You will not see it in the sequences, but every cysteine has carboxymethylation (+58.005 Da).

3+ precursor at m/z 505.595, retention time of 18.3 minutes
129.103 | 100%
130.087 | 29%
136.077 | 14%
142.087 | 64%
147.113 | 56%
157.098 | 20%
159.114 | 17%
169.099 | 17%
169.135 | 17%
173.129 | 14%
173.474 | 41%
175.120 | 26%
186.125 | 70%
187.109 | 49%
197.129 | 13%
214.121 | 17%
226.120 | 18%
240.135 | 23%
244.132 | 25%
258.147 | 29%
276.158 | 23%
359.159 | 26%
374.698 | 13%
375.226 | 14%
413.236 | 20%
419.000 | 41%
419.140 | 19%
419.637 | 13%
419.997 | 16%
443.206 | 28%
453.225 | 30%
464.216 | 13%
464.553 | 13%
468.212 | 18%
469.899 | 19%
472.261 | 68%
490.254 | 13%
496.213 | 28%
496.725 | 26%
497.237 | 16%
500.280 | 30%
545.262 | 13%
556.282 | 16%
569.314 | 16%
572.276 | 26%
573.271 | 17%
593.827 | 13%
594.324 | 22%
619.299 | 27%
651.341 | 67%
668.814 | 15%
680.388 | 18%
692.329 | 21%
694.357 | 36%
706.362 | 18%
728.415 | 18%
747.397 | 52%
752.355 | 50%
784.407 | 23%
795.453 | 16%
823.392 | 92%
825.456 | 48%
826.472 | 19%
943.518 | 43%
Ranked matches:
  NVDKDPVKEDVEK [99%]
Modifications: none
Monoisotopic mass: 1513.7624 Da
Backbone bonds with an ion: 9 of 12
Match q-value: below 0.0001
Source protein: SWI/SNF-related matrix-associated actin-dependent regulator of chromatin subfamily A member 2 (Smarca2, Q6DIC0)
Position in protein: 1356-1368
Taxon: Mus musculus
Observed mass: 1513.763 Da
Residues whose order the peaks leave open: N1-V2, K4-D5, P6-V7
Matched peaks: 129.103 -> y1-H2O+ | 130.087 -> y1-NH3+ | 147.113 -> y1+ | 186.125 -> a2+ | 214.121 -> b2+ | 258.147 -> y2-H2O+ | 276.158 -> y2+ | 359.159 -> DKD internal | 375.226 -> y3+ | 472.261 -> y8++ | 490.254 -> y4+ | 572.276 -> b5+ | 593.827 -> y10++ | 619.299 -> y5+ | 651.341 -> y11++ | 747.397 -> y6+ | 943.518 -> y8+

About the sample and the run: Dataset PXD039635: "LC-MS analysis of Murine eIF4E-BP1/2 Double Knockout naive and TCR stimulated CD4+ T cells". Sample origin: Mus musculus. Sorted naive CD4+ T cells lysed in RIPA, run into a stacking gel band, reduced, alkylated, trypsin digested; nanoLC (C18, 3 h gradient) on Orbitrap Fusion, HCD. The sample: material: CD4+ T cells. The digest was prepared with trypsin. For these measurements the instrument was Orbitrap Fusion.